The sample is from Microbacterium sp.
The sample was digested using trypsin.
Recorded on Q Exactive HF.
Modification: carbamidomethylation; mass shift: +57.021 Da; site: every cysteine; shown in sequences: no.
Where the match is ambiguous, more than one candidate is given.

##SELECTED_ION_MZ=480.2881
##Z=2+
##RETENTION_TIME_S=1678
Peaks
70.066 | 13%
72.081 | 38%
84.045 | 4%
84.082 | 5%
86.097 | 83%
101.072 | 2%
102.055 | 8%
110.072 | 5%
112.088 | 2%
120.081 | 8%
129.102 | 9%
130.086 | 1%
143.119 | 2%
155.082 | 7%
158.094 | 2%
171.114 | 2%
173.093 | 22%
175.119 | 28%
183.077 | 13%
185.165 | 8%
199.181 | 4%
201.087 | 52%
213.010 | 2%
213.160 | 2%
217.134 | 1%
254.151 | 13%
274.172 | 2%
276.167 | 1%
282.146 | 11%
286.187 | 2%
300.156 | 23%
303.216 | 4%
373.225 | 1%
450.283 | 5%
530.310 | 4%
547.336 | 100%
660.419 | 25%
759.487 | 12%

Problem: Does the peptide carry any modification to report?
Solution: None.

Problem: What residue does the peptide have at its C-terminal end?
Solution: Arginine (R)

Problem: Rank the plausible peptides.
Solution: EAVLPFKR (confident)

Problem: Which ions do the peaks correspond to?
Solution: 70.07 P immonium, 72.08 V immonium, 84.05 E-H2O immonium, 84.08 K-NH3 immonium, 86.10 L/I immonium, 102.06 a1, 112.09 R-NH3 immonium, 120.08 F immonium, 143.12 int(AV-CO), 158.09 y1-NH3, 171.11 int(AV), 173.09 a2, 175.12 y1, 183.08 b2-H2O, 185.17 int(VL-CO), 201.09 b2, 213.16 int(VL), 274.17 y4++, 282.15 b3-H2O, 286.19 y2-NH3, 300.16 b3, 303.22 y2, 373.23 int(PFK), 450.28 y3, 530.31 y4-NH3, 547.34 y4, 660.42 y5, 759.49 y6

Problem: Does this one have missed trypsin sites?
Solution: Yes; the enzyme missed 1, after K7.

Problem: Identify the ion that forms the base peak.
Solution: m/z 547.336 is y4: the last 4 residues (PFKR), charge 1+.

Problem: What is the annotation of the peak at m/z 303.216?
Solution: Ion: y2. m/z: 303.216. Corresponds to the last 2 residues (KR), charge 1+.